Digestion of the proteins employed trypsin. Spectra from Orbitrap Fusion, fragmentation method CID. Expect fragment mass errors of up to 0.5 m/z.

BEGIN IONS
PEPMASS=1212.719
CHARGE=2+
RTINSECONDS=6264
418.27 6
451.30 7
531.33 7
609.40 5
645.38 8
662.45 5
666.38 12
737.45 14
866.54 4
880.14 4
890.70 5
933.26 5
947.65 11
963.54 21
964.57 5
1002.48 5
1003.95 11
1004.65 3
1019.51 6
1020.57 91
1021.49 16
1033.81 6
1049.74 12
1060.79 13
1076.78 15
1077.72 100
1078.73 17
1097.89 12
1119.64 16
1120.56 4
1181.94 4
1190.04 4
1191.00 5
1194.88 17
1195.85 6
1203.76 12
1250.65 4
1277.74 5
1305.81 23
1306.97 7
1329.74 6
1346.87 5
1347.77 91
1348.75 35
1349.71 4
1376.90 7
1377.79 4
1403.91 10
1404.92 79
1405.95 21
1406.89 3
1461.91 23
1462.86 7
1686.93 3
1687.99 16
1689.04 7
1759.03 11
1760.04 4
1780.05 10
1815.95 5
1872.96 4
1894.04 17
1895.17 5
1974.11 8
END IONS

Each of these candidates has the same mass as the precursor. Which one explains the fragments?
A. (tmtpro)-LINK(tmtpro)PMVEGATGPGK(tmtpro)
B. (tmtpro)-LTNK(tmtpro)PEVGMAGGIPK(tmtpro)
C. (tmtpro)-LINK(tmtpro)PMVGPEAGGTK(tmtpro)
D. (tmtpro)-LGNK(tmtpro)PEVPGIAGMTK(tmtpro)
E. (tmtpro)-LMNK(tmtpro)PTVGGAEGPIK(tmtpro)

C ((tmtpro)-LINK(tmtpro)PMVGPEAGGTK(tmtpro)). b and y ions matched in the spectrum: 18 for A, 4 for B, 28 for C, 10 for D and 5 for E.

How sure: 0.99
Annotated peaks:
1077.72: b4
1020.57: y8
1347.77: y11
1404.92: b7
1348.75: y11 13C
1305.81: b6
1461.91: b8
1405.95: b7 13C
963.54: y7
1894.04: y13
1078.73: b4 13C
1119.64: y9
1021.49: y8 13C
1687.99: b10
737.45: y5
1060.79: b4-NH3
1049.74: a4
1203.76: precursor-H2O++
666.38: y4
947.65: y13++
1003.95: y14++
1759.03: b11
1780.05: y12
1974.11: b14
645.38: b3
531.33: b2
1376.90: a7
1306.97: b6 13C
451.30: y1
1689.04: b10 13C
1462.86: b8 13C
418.27: b1
1329.74: y11-H2O
1815.95: b12
964.57: y7 13C
1002.48: y8-H2O
1277.74: a6
890.70: y12++
609.40: y3
1895.17: y13 13C
1872.96: b13
1120.56: y9 13C
880.14: b11++
1250.65: y10
1760.04: b11 13C
866.54: y6